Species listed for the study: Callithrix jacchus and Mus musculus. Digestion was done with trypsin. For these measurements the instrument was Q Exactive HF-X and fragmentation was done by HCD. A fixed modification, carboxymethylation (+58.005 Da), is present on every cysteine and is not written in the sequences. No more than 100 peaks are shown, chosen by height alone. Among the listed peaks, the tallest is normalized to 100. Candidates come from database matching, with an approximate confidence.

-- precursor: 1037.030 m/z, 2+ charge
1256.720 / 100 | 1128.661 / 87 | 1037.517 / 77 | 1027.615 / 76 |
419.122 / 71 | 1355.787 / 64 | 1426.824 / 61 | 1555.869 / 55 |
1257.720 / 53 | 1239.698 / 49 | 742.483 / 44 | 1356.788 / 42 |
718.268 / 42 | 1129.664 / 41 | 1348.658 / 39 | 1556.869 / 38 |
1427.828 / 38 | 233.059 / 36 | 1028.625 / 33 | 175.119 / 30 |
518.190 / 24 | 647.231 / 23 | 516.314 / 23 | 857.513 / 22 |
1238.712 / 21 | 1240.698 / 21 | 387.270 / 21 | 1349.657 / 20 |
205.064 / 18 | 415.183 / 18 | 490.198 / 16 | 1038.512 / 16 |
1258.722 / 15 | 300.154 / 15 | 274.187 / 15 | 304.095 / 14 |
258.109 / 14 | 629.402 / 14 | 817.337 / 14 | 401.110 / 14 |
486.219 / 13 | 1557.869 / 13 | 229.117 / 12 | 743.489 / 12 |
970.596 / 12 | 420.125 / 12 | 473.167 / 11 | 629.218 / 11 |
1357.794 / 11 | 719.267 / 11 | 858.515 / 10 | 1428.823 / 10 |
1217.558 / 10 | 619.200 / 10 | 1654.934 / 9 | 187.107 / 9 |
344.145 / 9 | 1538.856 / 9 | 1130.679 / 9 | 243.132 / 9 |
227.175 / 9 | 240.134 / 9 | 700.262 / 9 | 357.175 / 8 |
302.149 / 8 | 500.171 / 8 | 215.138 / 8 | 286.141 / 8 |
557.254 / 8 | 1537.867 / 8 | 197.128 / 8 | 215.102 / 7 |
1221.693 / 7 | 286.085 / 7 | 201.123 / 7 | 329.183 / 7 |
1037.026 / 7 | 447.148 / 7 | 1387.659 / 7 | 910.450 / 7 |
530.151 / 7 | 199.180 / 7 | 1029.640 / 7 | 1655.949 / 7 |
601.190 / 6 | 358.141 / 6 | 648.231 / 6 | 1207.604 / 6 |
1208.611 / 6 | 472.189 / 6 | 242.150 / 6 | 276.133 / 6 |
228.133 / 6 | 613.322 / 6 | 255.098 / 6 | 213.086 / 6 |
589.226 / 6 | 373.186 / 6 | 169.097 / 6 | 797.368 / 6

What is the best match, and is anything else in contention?
CAADVEAVQTGLDLLEIVR, 99%

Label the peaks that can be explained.
175.119 (y(1)) | 274.187 (y(2)) | 387.270 (y(3)) | 516.314 (y(4)) | 629.402 (y(5)) | 742.483 (y(6)) | 857.513 (y(7)) | 970.596 (y(8)) | 1027.615 (y(9)) | 1128.661 (y(10)) | 1256.720 (y(11)) | 1355.787 (y(12)) | 1426.824 (y(13)) | 1555.869 (y(14)) | 1654.934 (y(15)) | 233.059 (b(2)) | 304.095 (b(3)) | 419.122 (b(4)) | 518.190 (b(5)) | 647.231 (b(6)) | 718.268 (b(7)) | 817.337 (b(8)) | 1238.712 (y(11)-H2O) | 1239.698 (y(11)-NH3) | 1537.867 (y(14)-H2O) | 286.085 (b(3)-H2O) | 401.110 (b(4)-H2O) | 629.218 (b(6)-H2O) | 700.262 (b(7)-H2O) | 205.064 (a(2)) | 490.198 (a(5)) | 1037.026 (p^2) | 187.107 (internal DV-CO) | 199.180 (internal LL-CO) | 201.123 (internal VE-CO) | 215.102 (internal DV) | 215.138 (internal LE-CO) | 227.175 (internal LL) | 228.133 (internal VQ) | 229.117 (internal VE) | 243.132 (internal LE) | 258.109 (internal AAD) | 286.141 (internal ADV) | 300.154 (internal VEA) | 329.183 (internal VQT) | 344.145 (internal DVE) | 357.175 (internal AADV) | 415.183 (internal ADVE) | 420.125 (b(4) iso1) | 648.231 (b(6) iso1) | 719.267 (b(7) iso1) | 743.489 (y(6) iso1) | 858.515 (y(7) iso1) | 1028.625 (y(9) iso1) | 1129.664 (y(10) iso1) | 1240.698 (y(11)-NH3 iso1) | 1257.720 (y(11) iso1) | 1258.722 (y(11) iso2) | 1356.788 (y(12) iso1) | 1357.794 (y(12) iso2) | 1427.828 (y(13) iso1) | 1428.823 (y(13) iso2) | 1556.869 (y(14) iso1) | 1557.869 (y(14) iso2) | 1655.949 (y(15) iso1)

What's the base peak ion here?
The ion y(11) gives the peak at m/z 1256.720; it corresponds to the last 11 residues (QTGLDLLEIVR), charge 1+.

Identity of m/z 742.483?
Assignment for m/z 742.483: y(6), i.e. the last 6 residues (LLEIVR), charge 1+.

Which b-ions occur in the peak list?
b2, b3, b4, b5, b6, b7 and b8.

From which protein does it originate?
2',3'-cyclic-nucleotide 3'-phosphodiesterase (CNP, A0A8I3X301, Callithrix jacchus), residues 417 to 435.